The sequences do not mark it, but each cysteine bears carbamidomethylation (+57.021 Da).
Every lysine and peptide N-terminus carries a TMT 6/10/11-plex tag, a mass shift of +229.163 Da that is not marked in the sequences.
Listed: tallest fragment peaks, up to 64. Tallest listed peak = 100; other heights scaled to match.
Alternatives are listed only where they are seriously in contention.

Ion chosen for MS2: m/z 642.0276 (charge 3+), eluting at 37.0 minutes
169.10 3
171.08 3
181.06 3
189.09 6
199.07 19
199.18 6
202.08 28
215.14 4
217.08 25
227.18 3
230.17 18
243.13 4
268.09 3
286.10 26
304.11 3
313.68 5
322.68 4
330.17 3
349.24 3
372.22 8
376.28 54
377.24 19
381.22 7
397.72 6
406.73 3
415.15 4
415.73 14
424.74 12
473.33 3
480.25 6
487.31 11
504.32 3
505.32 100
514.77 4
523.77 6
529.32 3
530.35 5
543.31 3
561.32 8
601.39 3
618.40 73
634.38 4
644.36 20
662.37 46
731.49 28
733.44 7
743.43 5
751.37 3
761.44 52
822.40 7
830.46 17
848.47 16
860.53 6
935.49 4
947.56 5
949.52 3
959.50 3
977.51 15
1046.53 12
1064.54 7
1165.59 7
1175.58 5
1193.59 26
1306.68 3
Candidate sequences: {"FPSTVSESELLEK": 0.99}
Formula: C81[13C]8H144N16[15N]2O28
Calculated monoisotopic mass: 1923.0607 Da
Precursor mass error: +0.2 ppm
Intensity explained: 82%
Backbone bonds with an ion: 11 of 12
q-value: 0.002
Precursor neutral mass: 1923.061 Da
Marked peaks:
- y2, 505.32
- y3, 618.40
- y1, 376.28
- b5, 761.44
- b4, 662.37
- y4, 731.49
- int(SES-H2O), 286.10
- b9, 1193.59
- int(SE), 217.08
- b4-H2O, 644.36
- int(SE-H2O), 199.07
- b1, 377.24
- intact tag, 230.17
- b6-H2O, 830.46
- b6, 848.47
- b7, 977.51
- b8-H2O, 1046.53
- y2-H2O, 487.31
- b3, 561.32
- b8, 1064.54
- a5, 733.44
- a9, 1165.59
- int(ST), 189.09
- y5, 860.53
- int(LL-CO), 199.18
- y6, 947.56
- b9-H2O, 1175.58
- b5-H2O, 743.43
- a4, 634.38
- int(EL), 243.13
- int(EL-CO), 215.14
- a1, 349.24
- b3-H2O, 543.31
- int(SES), 304.11
- b10, 1306.68
- a7, 949.52
- b7-H2O, 959.50
- int(ST-H2O), 171.08
- int(SEL), 330.17
- int(LL), 227.18

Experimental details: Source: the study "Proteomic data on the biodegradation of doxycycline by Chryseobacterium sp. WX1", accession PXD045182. Species: Chryseobacterium sp. P567. Conditions of this sample: strain: WX1; material: cells; time: 24 h; medium: doxycycline degradation medium. For digestion, trypsin was used. Instrument and fragmentation method: Orbitrap Exploris 480, HCD.